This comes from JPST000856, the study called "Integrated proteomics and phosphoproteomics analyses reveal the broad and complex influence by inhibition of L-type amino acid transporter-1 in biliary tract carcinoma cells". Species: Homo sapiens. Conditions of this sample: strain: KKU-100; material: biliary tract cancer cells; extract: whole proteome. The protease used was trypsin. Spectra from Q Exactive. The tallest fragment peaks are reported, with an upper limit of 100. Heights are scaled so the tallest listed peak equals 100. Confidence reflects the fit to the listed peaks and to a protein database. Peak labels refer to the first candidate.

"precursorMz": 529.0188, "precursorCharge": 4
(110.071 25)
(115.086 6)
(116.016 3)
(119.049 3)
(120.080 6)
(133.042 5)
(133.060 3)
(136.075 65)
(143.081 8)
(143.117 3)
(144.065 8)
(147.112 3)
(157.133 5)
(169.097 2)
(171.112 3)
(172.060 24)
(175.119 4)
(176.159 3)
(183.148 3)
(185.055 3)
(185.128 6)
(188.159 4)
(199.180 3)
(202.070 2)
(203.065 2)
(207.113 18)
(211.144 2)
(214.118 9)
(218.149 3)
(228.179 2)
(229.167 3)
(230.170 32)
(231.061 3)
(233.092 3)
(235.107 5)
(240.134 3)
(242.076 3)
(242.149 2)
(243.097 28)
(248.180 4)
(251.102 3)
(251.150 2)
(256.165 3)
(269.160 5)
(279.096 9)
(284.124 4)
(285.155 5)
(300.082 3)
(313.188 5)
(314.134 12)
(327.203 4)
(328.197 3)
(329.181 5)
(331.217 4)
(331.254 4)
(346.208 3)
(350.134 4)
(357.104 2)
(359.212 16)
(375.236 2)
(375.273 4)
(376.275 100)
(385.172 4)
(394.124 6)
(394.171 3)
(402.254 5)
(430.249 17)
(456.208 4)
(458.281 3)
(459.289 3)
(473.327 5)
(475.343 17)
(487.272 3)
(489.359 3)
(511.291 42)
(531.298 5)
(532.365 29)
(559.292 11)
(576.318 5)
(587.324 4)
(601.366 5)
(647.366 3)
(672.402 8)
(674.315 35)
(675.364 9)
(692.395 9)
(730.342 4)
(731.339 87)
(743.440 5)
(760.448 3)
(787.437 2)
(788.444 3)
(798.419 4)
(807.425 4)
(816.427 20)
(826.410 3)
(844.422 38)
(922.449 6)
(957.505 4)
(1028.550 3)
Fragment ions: 133.042 Imm-C(cam) | 136.075 Imm-Y | 143.117 int(GI-CO) | 157.133 int(IA-CO) | 171.112 int(GI) | 185.128 int(IA) | 203.065 int(DD-CO) | 207.113 int(AY-CO) | 230.170 whole tag | 231.061 int(DD) | 235.107 int(AY) | 251.102 int(YD-CO) | 279.096 int(YD) | 331.217 a1 | 350.134 int(AYD) | 359.212 b1 | 376.275 y1 | 394.124 int(YDD) | 402.254 a2 | 430.249 b2 | 475.343 y2 | 531.298 a3 | 532.365 y3 | 559.292 b3 | 674.315 b4 | 675.364 y4-NH3 | 692.395 y4 | 731.339 b5 | 807.425 y5 | 816.427 a6 | 826.410 b6-H2O | 844.422 b6 | 922.449 y6 | 957.505 b7 | 1028.550 b8
First choice: (tmt)-EAEDGIIAYDDC(cam)GVK(tmt)
Est. probability: 0.99
Modifications: a TMT 6/10/11-plex tag on the N-terminus, carbamidomethylation on C12 and a TMT 6/10/11-plex tag on K15
Molecular formula: C85[13C]8H147N19[15N]2O32S
Precursor mass error: +0.5 ppm
Matched intensity: 62%
Organism: Homo sapiens
Measured neutral mass: 2112.046 Da
Order not fixed by the main ion series: none